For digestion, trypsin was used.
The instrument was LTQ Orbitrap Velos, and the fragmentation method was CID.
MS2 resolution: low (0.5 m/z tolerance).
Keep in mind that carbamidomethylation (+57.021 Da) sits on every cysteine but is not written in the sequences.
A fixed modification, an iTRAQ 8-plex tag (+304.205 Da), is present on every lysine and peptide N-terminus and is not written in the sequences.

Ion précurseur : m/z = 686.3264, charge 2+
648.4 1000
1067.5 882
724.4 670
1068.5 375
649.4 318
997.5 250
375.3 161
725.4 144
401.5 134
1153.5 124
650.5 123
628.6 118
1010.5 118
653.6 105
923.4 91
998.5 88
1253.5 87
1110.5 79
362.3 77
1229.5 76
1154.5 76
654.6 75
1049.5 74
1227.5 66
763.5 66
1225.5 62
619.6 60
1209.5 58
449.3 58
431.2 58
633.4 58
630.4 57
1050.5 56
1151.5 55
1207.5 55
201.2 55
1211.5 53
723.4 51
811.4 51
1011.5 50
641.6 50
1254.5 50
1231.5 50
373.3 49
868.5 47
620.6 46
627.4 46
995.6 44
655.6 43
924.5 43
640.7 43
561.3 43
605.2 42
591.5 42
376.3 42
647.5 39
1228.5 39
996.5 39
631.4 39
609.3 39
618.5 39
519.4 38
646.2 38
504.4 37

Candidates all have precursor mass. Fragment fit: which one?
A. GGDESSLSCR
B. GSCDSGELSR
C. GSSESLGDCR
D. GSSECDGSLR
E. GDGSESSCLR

Candidate B, GSCDSGELSR. The counts of b and y ions that match are 2 for A, 15 for B, 5 for C, 6 for D and 4 for E.

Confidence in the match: 0.99
Ions assigned: 362.3 b1 | 375.3 y3 | 376.3 y3 isotope | 431.2 b2-H2O | 449.3 b2 | 504.4 y4 | 561.3 y5 | 591.5 b3-H2O | 609.3 b3 | 630.4 y6-H2O | 648.4 y6 | 649.4 y6 isotope | 724.4 b4 | 725.4 b4 isotope | 763.5 y7 | 811.4 b5 | 868.5 b6 | 923.4 y8 | 924.5 y8 isotope | 997.5 b7 | 998.5 b7 isotope | 1010.5 y9 | 1011.5 y9 isotope | 1110.5 b8